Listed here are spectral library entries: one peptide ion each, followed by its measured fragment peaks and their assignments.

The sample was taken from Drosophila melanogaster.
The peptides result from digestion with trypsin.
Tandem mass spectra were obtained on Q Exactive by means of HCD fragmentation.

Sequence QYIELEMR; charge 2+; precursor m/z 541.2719
[101.071]=22 (a1)
[102.055]=17 (E immonium)
[104.053]=24 (M immonium)
[110.071]=25
[120.081]=66
[129.065]=12
[129.102]=54
[130.086]=20
[136.075]=92 (Y immonium)
[143.117]=22
[147.112]=26
[157.133]=35
[158.092]=16 (y1-NH3)
[159.091]=20
[169.133]=29
[171.113]=13
[173.129]=16
[175.119]=80 (y1)
[185.128]=50
[197.128]=18
[200.139]=13
[201.123]=16
[207.112]=16
[215.139]=20
[217.097]=12
[228.134]=13
[233.131]=44
[234.123]=62
[235.106]=16
[243.133]=22
[246.123]=56
[247.107]=40
[262.118]=37
[264.134]=33 (a2)
[274.118]=45 (b2-H2O)
[276.166]=23
[302.149]=15
[306.158]=54 (y2)
[360.687]=14
[361.187]=31
[405.210]=17 (b3)
[435.202]=25 (y3)
[436.250]=13
[453.280]=12
[485.267]=14
[494.272]=17
[520.237]=17
[532.264]=35 (precursor-H2O^2+)
[548.285]=53 (y4)
[565.266]=13
[566.365]=21
[633.321]=19
[659.315]=19 (y5-H2O)
[677.328]=74 (y5)
[678.318]=14
[696.309]=28
[701.427]=12
[720.363]=100
[749.434]=14
[790.410]=76 (y6)
[797.359]=56
[819.413]=33
[896.426]=30
[967.474]=14
Certainty: 0.99

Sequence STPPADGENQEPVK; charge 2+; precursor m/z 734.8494
[102.056]=1 (E immonium)
[112.051]=4
[116.071]=4
[129.103]=5 (y1-H2O)
[130.086]=4 (y1-NH3)
[136.062]=2
[141.103]=2
[143.082]=1
[147.113]=10 (y1)
[152.057]=1
[161.092]=3 (a2)
[169.134]=1 (int(PV-CO))
[189.087]=2 (b2)
[195.113]=1 (int(PP))
[197.128]=1 (int(PV))
[266.152]=2 (int(PPA))
[268.130]=1 (b3-H2O)
[284.125]=4 (int(PAD))
[343.233]=14 (y3)
[381.176]=9 (int(PPAD))
[469.699]=1
[470.195]=2
[472.272]=2 (y4)
[511.669]=1
[567.241]=2 (int(PPADGE))
[583.270]=2
[592.282]=19 (y11^2+)
[631.805]=2 (y12-H2O^2+)
[640.811]=100 (y12^2+)
[714.378]=2 (y6)
[809.341]=2
[841.331]=4
[900.453]=7
[938.389]=10
[939.377]=5
[1015.461]=7 (y9)
[1086.510]=9 (y10)
[1087.497]=4
[1134.499]=2
[1183.567]=14 (y11)
[1184.545]=8
[1185.565]=2
[1280.612]=2 (y12)
Certainty: 0.99

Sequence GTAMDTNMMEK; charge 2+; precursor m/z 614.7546
[101.071]=8
[104.053]=20 (M immonium)
[110.071]=11
[113.071]=16
[120.081]=10
[127.087]=24
[129.102]=100 (y1-H2O)
[130.086]=17 (y1-NH3)
[131.081]=29 (a2)
[136.076]=18
[141.066]=52 (b2-H2O)
[145.097]=6
[147.113]=27 (y1)
[157.097]=7
[159.076]=23 (b2)
[167.081]=19
[169.060]=7
[169.133]=40
[175.090]=26
[175.119]=7
[184.108]=8
[186.087]=15
[197.128]=19
[197.165]=6
[201.123]=8
[203.084]=10
[205.110]=9
[207.113]=9
[212.103]=75 (b3-H2O)
[216.098]=11
[229.118]=14
[230.114]=18 (b3)
[242.186]=7
[254.094]=9
[258.144]=15 (y2-H2O)
[262.140]=7
[268.165]=13
[276.155]=12 (y2)
[285.155]=7
[331.124]=14 (int(DTN))
[339.203]=9
[340.161]=10
[402.234]=12
[407.196]=24 (y3)
[462.164]=14 (int(MDTN))
[494.266]=17
[517.206]=6
[538.238]=15 (y4)
[593.201]=7
[632.299]=7
[649.329]=43
[652.277]=13 (y5)
[687.380]=7
[720.368]=17
[753.326]=31 (y6)
[775.331]=12
[791.403]=41
[841.325]=9
[850.334]=7 (y7-H2O)
[868.351]=60 (y7)
[890.478]=11
[987.525]=34
[999.392]=25 (y8)
[1070.430]=12 (y9)
Certainty: 0.99

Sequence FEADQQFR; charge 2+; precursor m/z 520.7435
[101.071]=6 (Q immonium)
[102.055]=9 (E immonium)
[103.054]=3
[110.072]=12
[112.087]=2 (R-NH3 immonium)
[115.087]=2
[120.081]=100 (F immonium)
[129.103]=17
[130.065]=2
[130.086]=5
[130.098]=2
[131.082]=3
[136.076]=10
[147.113]=8
[149.045]=3
[158.092]=4 (y1-NH3)
[159.077]=3 (int(AD-CO))
[167.056]=10
[169.134]=2
[173.129]=2
[175.087]=3
[175.119]=16 (y1)
[186.091]=8
[187.072]=2 (int(AD))
[187.144]=3
[197.128]=2
[201.123]=2
[203.102]=2
[204.102]=2
[215.139]=2
[233.132]=2
[234.124]=2
[239.095]=3
[240.134]=2
[244.093]=2 (int(DQ))
[244.166]=4
[249.124]=44 (a2)
[277.118]=18 (b2)
[278.154]=3
[281.050]=2
[299.062]=18
[301.060]=9
[305.161]=2 (y2-NH3)
[315.130]=3 (int(ADQ))
[322.188]=6 (y2)
[344.976]=4
[345.977]=4
[346.974]=3
[359.029]=2
[360.029]=2
[416.038]=3
[417.034]=2
[443.185]=2
[450.246]=5 (y3)
[560.300]=2
[561.276]=4 (y4-NH3)
[578.305]=23 (y4)
[693.332]=12 (y5)
[705.262]=2
[747.342]=2 (y6-NH3)
[764.369]=45 (y6)
[804.332]=3
[875.397]=3 (y7-H2O)
[893.412]=13 (y7)
Certainty: 0.99

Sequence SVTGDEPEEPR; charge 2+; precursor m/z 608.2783
[101.071]=1
[102.056]=3 (E immonium)
[112.051]=1
[113.072]=1
[114.092]=5
[115.087]=2
[129.103]=3
[131.082]=4 (int(TG-CO))
[136.062]=3
[136.076]=1
[159.077]=8 (int(TG))
[159.113]=100 (a2)
[167.056]=5
[173.056]=1 (int(GD))
[173.129]=1 (int(VT-CO))
[175.120]=5 (y1)
[185.165]=4
[187.108]=37 (b2)
[201.124]=2 (int(VT))
[202.118]=1
[221.085]=2
[225.043]=10
[227.104]=3 (int(EP))
[239.095]=11
[240.096]=3
[243.136]=1
[245.078]=8 (int(DE))
[255.145]=5 (y2-NH3)
[256.092]=1 (int(TGD-H2O))
[270.145]=1 (b3-H2O)
[272.172]=44 (y2)
[274.104]=19 (int(TGD))
[288.157]=6 (b3)
[299.061]=3
[302.099]=1 (int(GDE))
[314.158]=8 (y5^2+)
[327.165]=2 (b4-H2O)
[356.145]=5 (int(EPE))
[375.150]=2
[383.203]=1 (y3-H2O)
[385.137]=3
[401.216]=8 (y3)
[403.149]=6 (int(TGDE))
[442.190]=3 (b5-H2O)
[493.234]=4
[530.261]=2 (y4)
[571.240]=1 (b6-H2O)
[610.283]=2 (y5-NH3)
[627.311]=77 (y5)
[738.340]=5 (y6-H2O)
[756.353]=30 (y6)
[871.384]=11 (y7)
[875.400]=1
[910.389]=1 (y8-H2O)
[928.402]=27 (y8)
[985.426]=3
[1011.436]=3 (y9-H2O)
[1029.450]=47 (y9)
Certainty: 0.99